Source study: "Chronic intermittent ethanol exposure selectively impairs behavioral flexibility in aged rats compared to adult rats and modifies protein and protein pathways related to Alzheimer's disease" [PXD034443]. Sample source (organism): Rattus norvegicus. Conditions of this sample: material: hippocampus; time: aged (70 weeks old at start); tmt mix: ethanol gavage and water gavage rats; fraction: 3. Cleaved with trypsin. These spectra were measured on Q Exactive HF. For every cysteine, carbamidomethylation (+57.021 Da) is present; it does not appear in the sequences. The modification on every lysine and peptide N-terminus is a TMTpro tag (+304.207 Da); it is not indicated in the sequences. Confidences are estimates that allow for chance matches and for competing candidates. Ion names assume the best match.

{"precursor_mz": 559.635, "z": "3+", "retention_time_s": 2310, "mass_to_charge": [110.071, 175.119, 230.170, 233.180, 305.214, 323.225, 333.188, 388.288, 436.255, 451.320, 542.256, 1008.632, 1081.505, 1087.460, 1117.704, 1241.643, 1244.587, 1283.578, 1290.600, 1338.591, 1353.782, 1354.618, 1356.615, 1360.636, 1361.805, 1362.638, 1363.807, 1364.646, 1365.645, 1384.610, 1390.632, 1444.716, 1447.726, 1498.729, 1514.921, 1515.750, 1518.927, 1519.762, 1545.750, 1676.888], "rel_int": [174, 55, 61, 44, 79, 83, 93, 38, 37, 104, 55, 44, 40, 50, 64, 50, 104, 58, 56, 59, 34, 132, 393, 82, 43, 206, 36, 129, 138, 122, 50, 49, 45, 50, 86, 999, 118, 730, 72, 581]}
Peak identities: none
Proposed peptides: no confident match
Observed mass: 1675.883 Da